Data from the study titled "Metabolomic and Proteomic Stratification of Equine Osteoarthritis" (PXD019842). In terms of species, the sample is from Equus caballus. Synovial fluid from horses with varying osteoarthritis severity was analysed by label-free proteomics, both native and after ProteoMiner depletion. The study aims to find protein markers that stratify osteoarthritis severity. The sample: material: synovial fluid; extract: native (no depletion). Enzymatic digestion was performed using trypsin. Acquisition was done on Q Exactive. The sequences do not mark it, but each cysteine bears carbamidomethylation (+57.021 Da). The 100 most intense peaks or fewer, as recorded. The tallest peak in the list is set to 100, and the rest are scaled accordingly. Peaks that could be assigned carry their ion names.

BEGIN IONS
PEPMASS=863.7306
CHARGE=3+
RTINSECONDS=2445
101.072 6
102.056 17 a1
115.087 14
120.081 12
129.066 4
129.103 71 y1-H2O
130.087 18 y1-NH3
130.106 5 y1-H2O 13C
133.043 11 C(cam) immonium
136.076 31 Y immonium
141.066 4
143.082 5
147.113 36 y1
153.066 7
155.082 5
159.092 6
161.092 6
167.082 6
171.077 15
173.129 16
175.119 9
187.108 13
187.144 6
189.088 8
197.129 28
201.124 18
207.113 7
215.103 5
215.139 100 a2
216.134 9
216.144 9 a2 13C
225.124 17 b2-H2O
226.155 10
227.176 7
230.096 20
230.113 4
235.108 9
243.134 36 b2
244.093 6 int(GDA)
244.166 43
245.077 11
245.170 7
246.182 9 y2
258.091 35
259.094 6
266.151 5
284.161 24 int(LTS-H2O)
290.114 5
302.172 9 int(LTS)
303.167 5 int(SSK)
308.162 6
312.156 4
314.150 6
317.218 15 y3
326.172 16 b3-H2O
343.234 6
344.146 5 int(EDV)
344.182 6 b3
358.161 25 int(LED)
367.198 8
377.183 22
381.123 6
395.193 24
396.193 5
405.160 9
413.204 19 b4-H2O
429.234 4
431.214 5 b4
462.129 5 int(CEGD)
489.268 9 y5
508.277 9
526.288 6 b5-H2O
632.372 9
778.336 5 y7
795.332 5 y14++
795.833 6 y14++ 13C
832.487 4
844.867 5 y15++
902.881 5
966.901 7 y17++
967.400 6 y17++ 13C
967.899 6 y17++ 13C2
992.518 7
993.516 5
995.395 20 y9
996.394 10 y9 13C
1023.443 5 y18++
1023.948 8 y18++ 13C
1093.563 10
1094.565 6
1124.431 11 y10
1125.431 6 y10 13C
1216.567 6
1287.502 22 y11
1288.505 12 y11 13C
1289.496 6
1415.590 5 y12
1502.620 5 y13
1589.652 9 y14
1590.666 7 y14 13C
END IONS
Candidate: ELTSLLEDVSSKYEGCCEGDAVK
Confidence: very strong, 99%
Close rivals: none found
Mods: only the fixed ones
Formula: C107H173N27O43S2
Precursor mass error: +3.0 ppm
Backbone bonds with an ion: 17 of 22
Protein match: Afamin (AFM, F7B3I5)
Location: 254-276
Protein's organism: Equus caballus